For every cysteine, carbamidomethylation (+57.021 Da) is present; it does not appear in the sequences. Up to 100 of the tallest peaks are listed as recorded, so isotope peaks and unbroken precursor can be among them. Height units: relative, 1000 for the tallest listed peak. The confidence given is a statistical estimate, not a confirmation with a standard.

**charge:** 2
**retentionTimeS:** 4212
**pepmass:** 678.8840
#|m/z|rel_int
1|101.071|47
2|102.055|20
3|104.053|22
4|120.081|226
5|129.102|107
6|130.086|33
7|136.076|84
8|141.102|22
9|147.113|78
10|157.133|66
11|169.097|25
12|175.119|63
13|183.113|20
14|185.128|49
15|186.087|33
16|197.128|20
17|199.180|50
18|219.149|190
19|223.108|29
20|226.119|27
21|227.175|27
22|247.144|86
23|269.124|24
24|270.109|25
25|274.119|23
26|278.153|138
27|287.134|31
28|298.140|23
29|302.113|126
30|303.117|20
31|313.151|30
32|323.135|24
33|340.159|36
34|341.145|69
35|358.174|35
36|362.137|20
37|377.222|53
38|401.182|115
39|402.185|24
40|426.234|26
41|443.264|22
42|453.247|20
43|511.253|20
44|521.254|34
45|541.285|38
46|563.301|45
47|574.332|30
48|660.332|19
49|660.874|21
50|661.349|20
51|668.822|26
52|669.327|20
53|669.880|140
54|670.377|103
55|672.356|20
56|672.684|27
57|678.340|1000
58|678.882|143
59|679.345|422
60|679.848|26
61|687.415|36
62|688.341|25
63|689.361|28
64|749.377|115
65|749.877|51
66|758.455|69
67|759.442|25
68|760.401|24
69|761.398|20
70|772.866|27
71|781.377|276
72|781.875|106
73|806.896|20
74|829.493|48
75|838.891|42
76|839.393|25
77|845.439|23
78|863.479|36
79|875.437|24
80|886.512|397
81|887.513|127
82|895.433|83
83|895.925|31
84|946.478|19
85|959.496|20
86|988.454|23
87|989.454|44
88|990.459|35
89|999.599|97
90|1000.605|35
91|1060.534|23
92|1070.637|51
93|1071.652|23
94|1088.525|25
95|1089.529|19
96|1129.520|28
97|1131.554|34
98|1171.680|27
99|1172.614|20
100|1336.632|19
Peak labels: 101.071: a1, 175.119: y1, 186.087: b2, 269.124: b3-H2O, 270.109: b3-NH3, 287.134: b3, 340.159: b4-H2O, 341.145: b4-NH3, 358.174: b4, 443.264: y4-NH3, 453.247: b5-H2O, 511.253: b6-NH3, 574.332: y5, 669.880: precursor-H2O^2, 670.377: precursor-H2O^2 iso1, 678.882: precursor^2, 687.415: y6, 758.455: y7, 829.493: y8, 886.512: y9, 887.513: y9 iso1, 999.599: y10, 1000.605: y10 iso1, 1070.637: y11, 1171.680: y12
Top candidate: QGTAIGAAINLATR
Reliability: firm, 99%
Chemical formula: C57H101N19O19
Monoisotopic mass: 1355.7521 Da
Precursor error: +1.0 ppm
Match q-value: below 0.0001

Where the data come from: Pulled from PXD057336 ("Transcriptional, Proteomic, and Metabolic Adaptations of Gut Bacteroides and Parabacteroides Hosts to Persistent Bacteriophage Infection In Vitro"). Enzyme: trypsin. MS instrument: Orbitrap Exploris 480 | fragmentation: HCD.